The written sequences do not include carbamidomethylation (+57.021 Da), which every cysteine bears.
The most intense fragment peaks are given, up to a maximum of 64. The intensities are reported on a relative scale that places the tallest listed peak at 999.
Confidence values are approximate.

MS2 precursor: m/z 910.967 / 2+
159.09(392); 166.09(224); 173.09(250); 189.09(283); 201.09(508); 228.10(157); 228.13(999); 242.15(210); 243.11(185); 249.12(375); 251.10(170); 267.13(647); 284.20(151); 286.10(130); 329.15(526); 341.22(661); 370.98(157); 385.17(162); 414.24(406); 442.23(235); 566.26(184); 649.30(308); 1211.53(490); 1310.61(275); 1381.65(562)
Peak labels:
  228.13 b2
  284.20 internal LVA
  341.22 b3
  649.30 y6
  1211.53 y11
  1310.61 y12
  1381.65 y13
Ranked matches: {"LNLVAVSDFNVGAMENK": "high, 90%"}
Modifications: none; Intensity explained: 40%; Bond coverage: 6 of 16

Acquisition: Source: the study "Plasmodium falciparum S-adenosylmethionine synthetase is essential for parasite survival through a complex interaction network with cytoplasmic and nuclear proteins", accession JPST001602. Sample conditions: organism: Plasmodium falciparum; strain: NF54; extract: streptavidin pull-down of biotinylated proteins; method: nanoLC-MS/MS Orbitrap Exploris 480 DDA positive mode. Digest: trypsin. Tandem mass spectra were obtained by HCD.